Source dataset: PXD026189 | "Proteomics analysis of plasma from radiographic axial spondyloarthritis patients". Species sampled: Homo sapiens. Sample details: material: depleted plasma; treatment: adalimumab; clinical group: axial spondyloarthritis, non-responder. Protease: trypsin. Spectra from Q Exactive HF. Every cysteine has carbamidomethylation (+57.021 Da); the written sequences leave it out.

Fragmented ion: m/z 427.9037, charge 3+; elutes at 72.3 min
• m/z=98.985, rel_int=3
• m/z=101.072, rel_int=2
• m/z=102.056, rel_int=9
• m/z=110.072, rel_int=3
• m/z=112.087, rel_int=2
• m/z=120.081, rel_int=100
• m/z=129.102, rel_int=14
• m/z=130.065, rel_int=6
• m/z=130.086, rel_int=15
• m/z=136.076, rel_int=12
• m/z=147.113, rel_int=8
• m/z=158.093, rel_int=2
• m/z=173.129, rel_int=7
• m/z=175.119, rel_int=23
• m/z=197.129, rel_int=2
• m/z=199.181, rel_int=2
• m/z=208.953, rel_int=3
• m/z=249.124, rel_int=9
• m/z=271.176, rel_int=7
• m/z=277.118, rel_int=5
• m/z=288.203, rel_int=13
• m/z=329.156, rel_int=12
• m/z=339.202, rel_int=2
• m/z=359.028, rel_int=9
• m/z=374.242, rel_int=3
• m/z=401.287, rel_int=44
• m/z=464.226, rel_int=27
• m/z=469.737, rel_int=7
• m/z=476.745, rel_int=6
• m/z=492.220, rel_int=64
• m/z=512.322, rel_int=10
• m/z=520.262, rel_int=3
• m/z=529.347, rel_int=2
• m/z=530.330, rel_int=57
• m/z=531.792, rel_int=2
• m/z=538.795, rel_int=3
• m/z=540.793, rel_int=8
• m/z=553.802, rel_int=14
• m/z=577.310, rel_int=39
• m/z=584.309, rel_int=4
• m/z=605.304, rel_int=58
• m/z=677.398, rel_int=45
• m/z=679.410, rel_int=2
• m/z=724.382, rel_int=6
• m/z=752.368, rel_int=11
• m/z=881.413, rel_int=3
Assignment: RDGYLFQ(deam)LLR, probability 0.99
Modified residues: deamidation on Q7 | Chemical formula: C59H92N16O16 | Monoisotopic mass: 1280.6877 Da | Error: +1.2 ppm | Share of listed intensity explained: 80% | Protein's organism: Homo sapiens | Precursor neutral mass: 1280.689 Da | Order taken from the database: R1-G3
Assignments:
120.081	imm(F)
492.220	b4
605.304	b5
530.330	y4
677.398	y5
401.287	y3
577.310	a5
464.226	a4
175.119	y1
288.203	y2
329.156	b3
136.076	imm(Y)
752.368	b6
512.322	y4-H2O
249.124	int. FQ(deam)-CO
271.176	y2-NH3
724.382	a6
277.118	int. FQ(deam)
881.413	b7
158.093	y1-NH3
112.087	imm(R-NH3)
339.202	y5²⁺